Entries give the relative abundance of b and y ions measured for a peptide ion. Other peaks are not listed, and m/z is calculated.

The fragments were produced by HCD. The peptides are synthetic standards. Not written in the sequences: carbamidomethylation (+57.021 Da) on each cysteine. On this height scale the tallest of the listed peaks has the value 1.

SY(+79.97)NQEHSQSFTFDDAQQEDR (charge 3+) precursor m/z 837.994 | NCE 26
175.1190, 0.10 (y1)
290.1459, 0.11 (y2)
331.0690, 0.19 (b2)
338.1565, 0.02 (y5^2+)
419.1885, 0.19 (y3)
445.1119, 0.06 (b3)
527.6849, 0.16 (b8^2+)
547.2471, 0.35 (y4)
571.2009, 0.26 (b9^2+)
573.1705, 0.03 (b4)
612.7600, 0.17 (y10^2+)
644.7352, 0.12 (b10^2+)
675.3057, 0.40 (y5)
695.2590, 0.37 (b11^2+)
702.2131, 0.02 (b5)
729.8102, 0.02 (y12^2+)
746.3428, 0.35 (y6)
768.7932, 0.07 (b12^2+)
826.3066, 0.31 (b13^2+)
839.2720, 0.11 (b6)
861.3697, 0.47 (y7)
883.8201, 0.15 (b14^2+)
905.8850, 0.04 (y15^2+)
919.3387, 0.09 (b15^2+)
926.3040, 0.03 (b7)
976.3967, 1.00 (y8)
983.3680, 0.07 (b16^2+)
1054.3625, 0.20 (b8)
1091.4570, 0.16 (y18^2+)
1123.4651, 0.79 (y9)
1141.3947, 0.17 (b9)
1224.5127, 0.55 (y10)
1288.4630, 0.12 (b10)
1389.5107, 0.06 (b11)
1458.6132, 0.07 (y12)

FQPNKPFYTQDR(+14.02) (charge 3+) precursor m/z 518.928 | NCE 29
189.1346, 0.08 (y1)
276.1343, 0.30 (b2)
432.2201, 0.04 (y3)
470.7298, 0.06 (y7^2+)
533.2678, 0.09 (y4)
534.7773, 0.17 (y8^2+)
591.7988, 0.07 (y9^2+)
640.3251, 0.82 (y10^2+)
696.3311, 0.11 (y5)
843.3995, 0.06 (y6)
940.4523, 1.00 (y7)
1068.5472, 0.06 (y8)

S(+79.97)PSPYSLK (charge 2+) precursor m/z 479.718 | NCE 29
147.1128, 0.46 (y1)
260.1969, 0.10 (y2)
265.0584, 0.15 (b2)
304.1761, 0.25 (y5^2+)
347.2289, 0.22 (y3)
352.0904, 0.03 (b3)
396.2185, 0.21 (y7^2+)
510.2922, 0.16 (y4)
607.3450, 1.00 (y5)
694.3770, 0.25 (y6)
791.4298, 0.14 (y7)

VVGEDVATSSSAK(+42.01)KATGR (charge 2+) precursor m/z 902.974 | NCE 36
175.1190, 0.08 (y1)
199.1441, 0.24 (b2)
256.1656, 0.10 (b3)
333.1881, 0.07 (y3)
404.2252, 0.10 (y4)
500.2351, 0.23 (b5)
702.4257, 0.08 (y6)
773.4628, 0.08 (y7)
803.9052, 0.11 (y16^2+)
860.4948, 0.14 (y8)
947.5269, 0.37 (y9)
1034.5588, 0.58 (y10)
1135.6066, 0.81 (y11)
1206.6437, 1.00 (y12)
1305.7122, 0.11 (y13)
1420.7390, 0.25 (y14)
1606.8031, 0.31 (y16)

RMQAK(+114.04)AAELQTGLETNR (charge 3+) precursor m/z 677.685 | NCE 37
175.1190, 0.17 (y1)
288.1489, 0.04 (b2)
289.1619, 0.07 (y2)
365.1949, 0.06 (b5^2+)
390.2096, 0.28 (y3)
400.7134, 0.04 (b6^2+)
416.2075, 0.14 (b3)
436.2320, 0.03 (b7^2+)
487.2446, 0.28 (b4)
500.7533, 0.05 (b8^2+)
519.2521, 0.25 (y4)
632.3362, 0.17 (y5)
689.3577, 0.73 (y6)
729.3824, 0.18 (b5)
790.4053, 1.00 (y7)
800.4196, 0.16 (b6)
871.4567, 0.13 (b7)
872.4528, 0.05 (y15^2+)
918.4639, 0.50 (y8)
1000.4993, 0.43 (b8)
1031.5480, 0.28 (y9)
1113.5834, 0.09 (b9)
1160.5906, 0.11 (y10)
1231.6277, 0.04 (y11)
1241.6420, 0.03 (b10)
1302.6648, 0.05 (y12)

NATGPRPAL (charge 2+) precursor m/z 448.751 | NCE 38
132.1019, 0.13 (y1)
186.0873, 0.34 (b2)
203.1390, 0.03 (y2)
277.1765, 0.09 (y5^2+)
287.1350, 0.04 (b3)
300.1918, 0.40 (y3)
305.6872, 0.01 (y6^2+)
456.2929, 0.07 (y4)
553.3456, 0.49 (y5)
597.3104, 0.01 (b6)
610.3671, 1.00 (y6)
711.4148, 0.90 (y7)
782.4519, 0.08 (y8)

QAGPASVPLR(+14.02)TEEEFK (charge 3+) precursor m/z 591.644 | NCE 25
147.1128, 0.04 (y1)
200.1030, 0.16 (b2)
257.1244, 0.04 (b3)
294.1812, 0.17 (y2)
423.2238, 0.02 (y3)
581.8088, 0.59 (y9^2+)
631.3430, 0.37 (y10^2+)
674.8590, 1.00 (y11^2+)
675.8542, 0.05 (b13^2+)
710.3776, 0.34 (y12^2+)
740.3755, 0.03 (b14^2+)
758.9039, 0.38 (y13^2+)
787.4147, 0.86 (y14^2+)
813.9097, 0.02 (b15^2+)
822.9332, 0.19 (y15^2+)
1162.6102, 0.04 (y9)

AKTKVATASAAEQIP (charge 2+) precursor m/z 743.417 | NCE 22
116.0706, 0.01 (y1)
229.1547, 0.03 (y2)
565.3142, 0.01 (b12^2+)
629.3435, 0.29 (b13^2+)
685.8856, 1.00 (b14^2+)
1257.6797, 0.03 (b13)

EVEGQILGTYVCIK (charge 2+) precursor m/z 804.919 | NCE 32
147.1128, 0.11 (y1)
229.1183, 0.30 (b2)
260.1969, 0.08 (y2)
358.1609, 0.08 (b3)
420.2275, 0.57 (y3)
519.2960, 0.22 (y4)
543.2409, 0.15 (b5)
656.3250, 0.09 (b6)
682.3593, 0.22 (y5)
769.4091, 0.02 (b7)
783.4069, 0.17 (y6)
826.4305, 0.01 (b8)
840.4284, 1.00 (y7)
953.5125, 0.95 (y8)
1066.5966, 0.43 (y9)
1194.6552, 0.05 (y10)
1251.6765, 0.22 (y11)
1380.7191, 0.12 (y12)

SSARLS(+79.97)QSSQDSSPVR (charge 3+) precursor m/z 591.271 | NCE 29
175.0713, 0.10 (b2)
175.1190, 0.08 (y1)
186.1237, 0.03 (y3^2+)
229.6397, 0.02 (y4^2+)
371.2401, 0.29 (y3)
394.6985, 0.07 (y7^2+)
402.2096, 0.08 (b4)
438.2145, 0.03 (y8^2+)
449.1949, 0.03 (b8^2+)
458.2722, 0.25 (y4)
481.7305, 0.02 (y9^2+)
515.2936, 0.08 (b5)
545.3042, 0.54 (y5)
556.7402, 0.05 (b10^2+)
614.2537, 0.01 (b11^2+)
660.3311, 1.00 (y6)
788.3897, 0.47 (y7)
810.3506, 0.04 (b7)
875.4218, 0.17 (y8)
962.4537, 0.05 (y9)
984.4146, 0.02 (b9)

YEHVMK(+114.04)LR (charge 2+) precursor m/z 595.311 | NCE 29
175.1190, 0.06 (y1)
288.2030, 0.05 (y2)
293.1132, 0.04 (b2)
430.1721, 0.30 (b3)
449.2580, 1.00 (y6^2+)
513.7793, 0.09 (y7^2+)
529.2405, 0.08 (b4)
530.3409, 0.10 (y3)
660.2810, 0.02 (b5)
661.3814, 0.58 (y4)
760.4498, 0.45 (y5)
897.5087, 0.22 (y6)
902.4189, 0.02 (b6)
1015.5030, 0.01 (b7)
1026.5513, 0.02 (y7)

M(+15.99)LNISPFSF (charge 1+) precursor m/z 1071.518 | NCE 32
253.1183, 0.13 (y2)
261.1267, 1.00 (b2)
375.1697, 0.96 (b3)
400.1867, 0.12 (y3)
488.2537, 0.44 (b4)
497.2395, 0.77 (y4)
575.2858, 0.26 (b5)
584.2715, 0.36 (y5)

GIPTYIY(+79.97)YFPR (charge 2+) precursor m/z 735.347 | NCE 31
171.1128, 0.29 (b2)
175.1190, 0.05 (y1)
272.1717, 0.22 (y2)
419.2401, 0.09 (y3)
469.7122, 0.07 (y6^2+)
532.2766, 0.01 (b5)
551.2439, 0.22 (y7^2+)
582.3035, 0.18 (y4)
601.7678, 0.04 (y8^2+)
650.2941, 1.00 (y9^2+)
825.3331, 0.62 (y5)
938.4172, 0.64 (y6)
1101.4805, 0.84 (y7)
1202.5282, 0.47 (y8)
1299.5809, 0.23 (y9)

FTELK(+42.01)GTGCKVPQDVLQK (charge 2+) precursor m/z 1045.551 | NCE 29
147.1128, 0.06 (y1)
249.1234, 0.11 (b2)
275.1714, 0.21 (y2)
378.1660, 0.21 (b3)
388.2554, 0.23 (y3)
487.3239, 0.17 (y4)
491.2500, 0.11 (b4)
602.3508, 0.09 (y5)
661.3555, 0.11 (b5)
715.3770, 0.02 (y13^2+)
800.4298, 0.11 (y14^2+)
802.3929, 0.07 (b14^2+)
827.4622, 1.00 (y7)
856.9718, 0.10 (y15^2+)
921.4931, 0.07 (y16^2+)
926.5306, 0.10 (y8)
972.0170, 0.02 (y17^2+)
972.4984, 0.04 (b17^2+)
1054.6255, 0.03 (y9)
1164.5718, 0.07 (b10)
1214.6561, 0.04 (y10)
1263.6401, 0.50 (b11)
1271.6776, 0.13 (y11)
1429.7468, 0.20 (y13)
1599.8523, 0.04 (y14)
1603.7784, 0.06 (b14)
1702.8469, 0.03 (b15)